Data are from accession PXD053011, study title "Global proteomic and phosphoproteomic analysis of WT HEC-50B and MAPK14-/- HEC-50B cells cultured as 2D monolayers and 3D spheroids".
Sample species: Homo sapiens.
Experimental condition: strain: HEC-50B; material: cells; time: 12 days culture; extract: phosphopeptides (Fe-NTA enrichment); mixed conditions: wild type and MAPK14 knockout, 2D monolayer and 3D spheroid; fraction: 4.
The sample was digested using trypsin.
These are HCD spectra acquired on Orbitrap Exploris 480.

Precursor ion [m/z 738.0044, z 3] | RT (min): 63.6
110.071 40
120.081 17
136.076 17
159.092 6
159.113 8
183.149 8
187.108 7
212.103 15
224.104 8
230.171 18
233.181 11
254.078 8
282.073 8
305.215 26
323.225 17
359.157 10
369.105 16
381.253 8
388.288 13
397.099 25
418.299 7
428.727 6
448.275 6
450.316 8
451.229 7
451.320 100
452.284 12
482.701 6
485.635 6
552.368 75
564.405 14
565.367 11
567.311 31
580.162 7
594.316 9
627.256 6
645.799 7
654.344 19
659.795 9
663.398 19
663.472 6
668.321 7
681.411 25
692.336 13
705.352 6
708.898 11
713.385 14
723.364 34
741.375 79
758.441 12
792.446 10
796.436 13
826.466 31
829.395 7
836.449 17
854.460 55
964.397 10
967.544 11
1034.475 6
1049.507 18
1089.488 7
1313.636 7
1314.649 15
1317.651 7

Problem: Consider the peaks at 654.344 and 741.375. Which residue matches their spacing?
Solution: With a residue mass of 87.032, serine (S) matches the gap of 87.031.

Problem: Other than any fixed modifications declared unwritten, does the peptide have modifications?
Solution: Yes - a TMTpro tag on the N-terminus, phosphorylation on S7, phosphorylation on S8 and a TMTpro tag on K13.

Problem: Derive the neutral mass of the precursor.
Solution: It is 2210.991 Da, since (m/z − 1.00728) × 3 gives that value.

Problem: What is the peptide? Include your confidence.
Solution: (+304.21)-FDSSLLS(+79.97)S(+79.97)DDETK(+304.21)
Estimated confidence: 0.99

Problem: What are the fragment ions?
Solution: y1 451.32, y2 552.37, y3 681.41, y4 796.44, b1 452.28, b2 567.31, b3 654.34, b4 741.38, b5 854.46, b6 967.54, y3-H2O 663.40, b4-H2O 723.36, b5-H2O 836.45, a4 713.39, a5 826.47, precursor-H3PO4^3 705.35, imm(F) 120.08, whole tag 305.22

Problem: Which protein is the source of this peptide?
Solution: DNA excision repair protein ERCC-5 (ERCC5, P28715), residues 556 to 568.

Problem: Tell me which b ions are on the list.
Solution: b1, b2, b3, b4, b5 and b6.

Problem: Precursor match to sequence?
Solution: The calculated value is m/z 738.0034, and the resulting error is +1.4 ppm.